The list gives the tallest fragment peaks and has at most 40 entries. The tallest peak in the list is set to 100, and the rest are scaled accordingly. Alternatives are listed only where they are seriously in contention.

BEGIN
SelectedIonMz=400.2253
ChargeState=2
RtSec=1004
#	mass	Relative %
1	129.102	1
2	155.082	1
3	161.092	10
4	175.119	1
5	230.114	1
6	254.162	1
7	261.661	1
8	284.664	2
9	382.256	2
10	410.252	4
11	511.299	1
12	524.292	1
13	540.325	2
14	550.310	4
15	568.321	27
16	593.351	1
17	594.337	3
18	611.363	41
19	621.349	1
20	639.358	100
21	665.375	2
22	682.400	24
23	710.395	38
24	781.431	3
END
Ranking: {"RPGVTGAAA": "99%"}
Monoisotopic mass: 798.4348 Da
Intensity explained: 95%
Bond coverage: 6 of 8
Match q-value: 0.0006
Species: Homo sapiens
Order not fixed by the main ion series: R1-P2, G3-V4
What each peak is: 161.09 [y2], 254.16 [b2], 410.25 [b4], 511.30 [b5], 568.32 [b6], 284.66 [b6++], 639.36 [b7], 710.40 [b8], 550.31 [b6-H2O], 621.35 [b7-H2O], 382.26 [a4], 540.33 [a6], 611.36 [a7], 682.40 [a8], 155.08 [int. PG], 230.11 [int. TGA]

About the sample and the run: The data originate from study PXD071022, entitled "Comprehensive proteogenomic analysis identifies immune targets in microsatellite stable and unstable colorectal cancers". Species of origin: Homo sapiens. Sample conditions: material: primary tumor tissue (colon); clinical group: colorectal adenocarcinoma; extract: HLA class I peptides (W6/32 immunoprecipitation). Which protease was used? None; the peptides were measured undigested. Spectra were acquired on Orbitrap Ascend.